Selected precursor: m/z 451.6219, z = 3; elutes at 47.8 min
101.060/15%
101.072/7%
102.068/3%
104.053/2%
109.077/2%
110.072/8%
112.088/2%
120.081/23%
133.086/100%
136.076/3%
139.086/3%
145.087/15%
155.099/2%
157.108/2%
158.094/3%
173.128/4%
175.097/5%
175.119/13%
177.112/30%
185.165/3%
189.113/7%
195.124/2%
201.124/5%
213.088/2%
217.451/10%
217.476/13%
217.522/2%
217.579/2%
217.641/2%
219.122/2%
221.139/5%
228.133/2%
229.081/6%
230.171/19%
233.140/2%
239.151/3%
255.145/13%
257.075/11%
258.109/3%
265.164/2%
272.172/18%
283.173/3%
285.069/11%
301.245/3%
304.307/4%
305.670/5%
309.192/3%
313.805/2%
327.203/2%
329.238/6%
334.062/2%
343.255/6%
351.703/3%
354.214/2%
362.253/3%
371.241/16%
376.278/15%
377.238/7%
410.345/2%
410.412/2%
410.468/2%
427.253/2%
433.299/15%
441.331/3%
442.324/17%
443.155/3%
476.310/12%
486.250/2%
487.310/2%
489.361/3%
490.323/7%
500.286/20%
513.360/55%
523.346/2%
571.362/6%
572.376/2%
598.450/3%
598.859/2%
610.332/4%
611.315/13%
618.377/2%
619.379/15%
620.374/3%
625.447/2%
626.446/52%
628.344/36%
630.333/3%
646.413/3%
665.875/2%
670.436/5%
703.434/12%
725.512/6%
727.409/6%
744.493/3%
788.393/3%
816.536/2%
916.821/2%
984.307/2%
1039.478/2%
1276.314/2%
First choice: [+229.1629]-VLALVQEVPR
How sure: confident
Competing matches: none in contention
Modified residues: a TMT 6/10/11-plex tag on the N-terminus | Formula: C59[13C]4H110N15[15N]O16 | Monoisotopic mass: 1351.8390 Da | Precursor mass error: +3.6 ppm | Backbone bonds with an ion: 9 of 9 | Organism: Rattus norvegicus | Neutral mass: 1351.844 Da
Annotated peaks: 513.360: b3, 626.446: b4, 628.344: y5, 500.286: y4, 230.171: intact tag, 272.172: y2, 442.324: b2, 371.241: y3, 175.119: y1, 611.315: y5-NH3, 255.145: y2-NH3, 101.072: imm. Q, 329.238: b1, 725.512: b5, 727.409: y6, 305.670: y5-H2O²⁺, 610.332: y5-H2O, 598.450: a4, 301.245: a1, 158.094: y1-NH3, 354.214: y3-NH3, 157.108: y1-H2O, 112.088: imm. R-NH3

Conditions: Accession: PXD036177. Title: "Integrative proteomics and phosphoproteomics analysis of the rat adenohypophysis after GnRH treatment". In terms of species, the sample is from Rattus norvegicus. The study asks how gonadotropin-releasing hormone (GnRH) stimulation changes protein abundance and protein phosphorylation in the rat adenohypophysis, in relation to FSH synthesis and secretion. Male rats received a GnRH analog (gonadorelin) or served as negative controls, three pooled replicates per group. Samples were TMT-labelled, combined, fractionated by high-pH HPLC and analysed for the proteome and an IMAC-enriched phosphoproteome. The peptides result from digestion with trypsin. Instrument used: Q Exactive HF. Fragmentation used: HCD.